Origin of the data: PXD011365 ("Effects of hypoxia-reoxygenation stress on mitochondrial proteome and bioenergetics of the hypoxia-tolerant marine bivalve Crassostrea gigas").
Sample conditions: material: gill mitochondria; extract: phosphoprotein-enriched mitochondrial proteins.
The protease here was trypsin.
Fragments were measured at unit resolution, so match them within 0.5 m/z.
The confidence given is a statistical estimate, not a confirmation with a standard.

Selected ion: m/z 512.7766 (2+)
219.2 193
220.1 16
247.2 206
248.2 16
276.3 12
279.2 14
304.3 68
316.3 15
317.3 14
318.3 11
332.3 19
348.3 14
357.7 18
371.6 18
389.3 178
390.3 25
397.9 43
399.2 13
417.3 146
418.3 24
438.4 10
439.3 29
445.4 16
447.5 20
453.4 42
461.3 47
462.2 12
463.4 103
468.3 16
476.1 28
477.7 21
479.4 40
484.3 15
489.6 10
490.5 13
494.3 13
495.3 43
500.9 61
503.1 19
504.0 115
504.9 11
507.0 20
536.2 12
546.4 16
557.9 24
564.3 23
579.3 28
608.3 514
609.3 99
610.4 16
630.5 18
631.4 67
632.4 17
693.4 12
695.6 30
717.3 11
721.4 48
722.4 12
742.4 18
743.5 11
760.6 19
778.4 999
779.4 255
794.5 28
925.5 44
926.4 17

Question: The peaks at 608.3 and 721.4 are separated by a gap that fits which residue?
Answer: Taking the difference yields 113.1, in agreement with leucine or isoleucine (L/I), residue mass 113.1.

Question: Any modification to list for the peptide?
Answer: The answer is no.

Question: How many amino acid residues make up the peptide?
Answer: Peptide length = 9 residues.

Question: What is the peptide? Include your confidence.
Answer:
1. VFGIFENAK (prob. 99%)

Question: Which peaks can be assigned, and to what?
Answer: 219.2: a2 | 247.2: b2 | 304.3: b3 | 417.3: b4 | 418.3: b4 isotope | 461.3: y4 | 462.2: y4 isotope | 463.4: y8++ | 504.0: p-H2O++ | 564.3: b5 | 608.3: y5 | 609.3: y5 isotope | 721.4: y6 | 722.4: y6 isotope | 778.4: y7 | 779.4: y7 isotope | 925.5: y8 | 926.4: y8 isotope